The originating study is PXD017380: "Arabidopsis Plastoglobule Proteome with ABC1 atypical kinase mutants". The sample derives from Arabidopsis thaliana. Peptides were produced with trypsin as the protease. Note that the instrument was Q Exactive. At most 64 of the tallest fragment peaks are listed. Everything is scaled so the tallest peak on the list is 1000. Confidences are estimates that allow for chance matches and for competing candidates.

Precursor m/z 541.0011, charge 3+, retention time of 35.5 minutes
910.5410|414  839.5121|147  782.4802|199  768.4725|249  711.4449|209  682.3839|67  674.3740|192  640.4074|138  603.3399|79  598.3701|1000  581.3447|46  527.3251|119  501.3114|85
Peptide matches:
* KADIVIAAAGIPNLVR [0.99]
Mods: none
Formula: C73H129N21O20
Precursor error: +5.7 ppm
Cleavages seen: 8 of 15
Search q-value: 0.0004
Observed mass: 1619.981 Da
Order taken from the database: K1-V5, N13-R16
Marked peaks:
y4	501.3114
b5	527.3251
y5-NH3	581.3447
y5	598.3701
b6	640.4074
b7	711.4449
y7	768.4725
b8	782.4802
y8	839.5121
b10	910.5410